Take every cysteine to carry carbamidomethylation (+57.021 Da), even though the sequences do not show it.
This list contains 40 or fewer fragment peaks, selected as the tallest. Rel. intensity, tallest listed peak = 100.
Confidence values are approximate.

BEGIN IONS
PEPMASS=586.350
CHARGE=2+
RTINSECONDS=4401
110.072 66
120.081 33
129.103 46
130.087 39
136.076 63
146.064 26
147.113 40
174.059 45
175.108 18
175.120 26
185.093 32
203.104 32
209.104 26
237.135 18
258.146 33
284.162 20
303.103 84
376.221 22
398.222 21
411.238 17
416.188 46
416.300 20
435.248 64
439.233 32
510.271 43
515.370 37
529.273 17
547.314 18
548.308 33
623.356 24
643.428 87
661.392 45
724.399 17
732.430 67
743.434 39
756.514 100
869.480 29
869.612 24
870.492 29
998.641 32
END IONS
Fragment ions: 146.064: a1, 174.059: b1, 175.120: y1, 303.103: b2, 416.188: b3, 416.300: y3, 515.370: y4, 529.273: b4, 643.428: y5, 756.514: y6, 869.480: b7, 998.641: y8
Likeliest peptide: (ac)-MELLQVLKR
Assignment confidence: very strong
Modifications: acetylation on the N-terminus; Formula: C52H94N14O14S; Matched intensity: 36%; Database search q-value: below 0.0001; Stretches of unproven order: none

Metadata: Origin (species): Zalophus californianus. Protein cleavage by trypsin. Spectra from Orbitrap Fusion Lumos.